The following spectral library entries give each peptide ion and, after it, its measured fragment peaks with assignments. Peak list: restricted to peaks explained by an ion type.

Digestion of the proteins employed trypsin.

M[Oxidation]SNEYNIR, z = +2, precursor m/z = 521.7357
136.08/735 (imm. Y)
158.09/143 (y1-NH3)
171.08/96 (b2-CH4SO)
175.12/999 (y1)
207.08/101 (a2)
288.20/98 (y2)
385.22/81 (y3-NH3)
402.24/208 (y3)
565.31/320 (y4)
694.35/213 (y5)
808.39/226 (y6)
895.43/198 (y7)
Assignment confidence: high

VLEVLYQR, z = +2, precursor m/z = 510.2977
136.08/215 (imm. Y)
175.12/269 (y1)
185.16/999 (a2)
201.12/119 (int. EV-CO)
213.16/479 (b2)
215.14/61 (int. LE-CO)
229.12/75 (int. EV)
243.13/78 (int. LE)
286.15/83 (y2-NH3)
303.18/94 (y2)
342.20/205 (b3)
449.21/68 (y3-NH3)
466.24/240 (y3)
579.33/280 (y4)
678.40/362 (y5)
789.42/105 (y6-H2O)
807.43/839 (y6)
920.52/148 (y7)
Assignment confidence: high

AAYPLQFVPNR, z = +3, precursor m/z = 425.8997
120.08/578 (imm. F)
136.08/556 (imm. Y)
143.08/52 (b2)
158.09/69 (y1-NH3)
175.12/406 (y1)
183.15/246 (int. PL-CO)
193.61/101 (y3++)
211.14/149 (int. PL)
212.10/84 (int. PN)
261.12/64 (int. YP)
272.14/78 (y2-NH3)
289.16/59 (y2)
306.15/61 (b3)
339.20/297 (int. PLQ)
368.21/51 (y3-H2O)
369.19/210 (y3-NH3)
386.21/999 (y3)
403.20/90 (b4)
485.29/150 (y4)
632.35/280 (y5)
743.39/62 (y6-NH3)
760.42/76 (y6)
873.49/51 (y7)
Assignment confidence: high

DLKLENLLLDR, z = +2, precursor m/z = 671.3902
175.12/868 (y1)
201.12/626 (a2)
403.23/128 (y3)
470.30/123 (b4)
516.31/183 (y4)
557.33/279 (y9++)
872.48/866 (y7)
985.57/999 (y8)
1113.67/188 (y9)
Assignment confidence: high

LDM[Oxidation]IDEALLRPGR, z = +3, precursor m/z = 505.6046
158.09/136 (y1-NH3)
175.12/695 (y1)
201.12/488 (a2)
229.12/527 (b2)
329.19/372 (y3)
376.15/164 (b3)
391.75/387 (y7++)
456.27/999 (y8++)
513.79/993 (y9++)
570.33/831 (y10++)
581.35/183 (y5-NH3)
611.85/792 (y11-CH4SO++)
643.85/148 (y11++)
669.36/991 (y12-CH4SO++)
701.36/174 (y12++)
1009.54/131 (y9-NH3)
Assignment confidence: high